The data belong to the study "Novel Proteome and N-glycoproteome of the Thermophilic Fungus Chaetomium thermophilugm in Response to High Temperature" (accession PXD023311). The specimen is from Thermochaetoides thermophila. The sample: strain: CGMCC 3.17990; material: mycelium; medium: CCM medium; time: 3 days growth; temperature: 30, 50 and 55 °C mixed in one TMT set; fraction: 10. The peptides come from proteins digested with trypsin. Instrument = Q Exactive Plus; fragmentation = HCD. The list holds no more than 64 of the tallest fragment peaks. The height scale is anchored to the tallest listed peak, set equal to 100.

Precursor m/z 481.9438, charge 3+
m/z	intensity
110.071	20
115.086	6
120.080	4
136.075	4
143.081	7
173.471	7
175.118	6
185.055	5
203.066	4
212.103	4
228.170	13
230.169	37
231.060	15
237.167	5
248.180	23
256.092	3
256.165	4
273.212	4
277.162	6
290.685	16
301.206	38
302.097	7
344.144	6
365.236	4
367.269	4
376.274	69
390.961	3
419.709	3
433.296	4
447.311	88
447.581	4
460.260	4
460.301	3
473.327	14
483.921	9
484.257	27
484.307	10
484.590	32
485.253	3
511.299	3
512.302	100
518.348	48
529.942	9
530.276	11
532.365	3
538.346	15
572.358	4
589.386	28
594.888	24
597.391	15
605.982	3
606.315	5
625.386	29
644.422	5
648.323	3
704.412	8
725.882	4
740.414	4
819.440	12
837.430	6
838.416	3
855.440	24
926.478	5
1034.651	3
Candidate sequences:
1) [+229.1629]-APNIN[+0.9840]DAAAK[+229.1629] (0.99)
Formula: C57[13C]8H108N14[15N]2O20; Calculated mass: 1442.8135 Da; Precursor error: -2.7 ppm; Bonds covered: 8 of 9; Source protein: Putative pyridoxal phosphate binding protein (CTHT_0003130, G0RZJ0); Position in protein: 2-11; Stretches of unproven order: P2-N3
Annotated peaks:
110.071	20	unknown
115.086	6	int. AA-CO
120.080	4	unknown
136.075	4	unknown
143.081	7	int. AA
173.471	7	unknown
175.118	6	unknown
185.055	5	unknown
203.066	4	int. N[+0.9840]D-CO
212.103	4	int. PN
228.170	13	unknown
230.169	37	intact tag
231.060	15	int. N[+0.9840]D
237.167	5	unknown
248.180	23	unknown
256.092	3	unknown
256.165	4	unknown
273.212	4	a1
277.162	6	unknown
290.685	16	unknown
301.206	38	b1
302.097	7	int. N[+0.9840]DA
344.144	6	int. IN[+0.9840]D
365.236	4	unknown
367.269	4	unknown
376.274	69	y1
390.961	3	unknown
419.709	3	unknown
433.296	4	unknown
447.311	88	y2
447.581	4	unknown
460.260	4	unknown
460.301	3	unknown
473.327	14	unknown
483.921	9	unknown
484.257	27	unknown
484.307	10	a3
484.590	32	unknown
485.253	3	unknown
511.299	3	unknown
512.302	100	b3
518.348	48	y3
529.942	9	unknown
530.276	11	unknown
532.365	3	unknown
538.346	15	unknown
572.358	4	y4-NH3
589.386	28	y4
594.888	24	unknown
597.391	15	a4
605.982	3	unknown
606.315	5	unknown
625.386	29	b4
644.422	5	unknown
648.323	3	unknown
704.412	8	y5
725.882	4	unknown
740.414	4	b5
819.440	12	y6
837.430	6	b6-H2O
838.416	3	b6-NH3
855.440	24	b6
926.478	5	b7
1034.651	3	unknown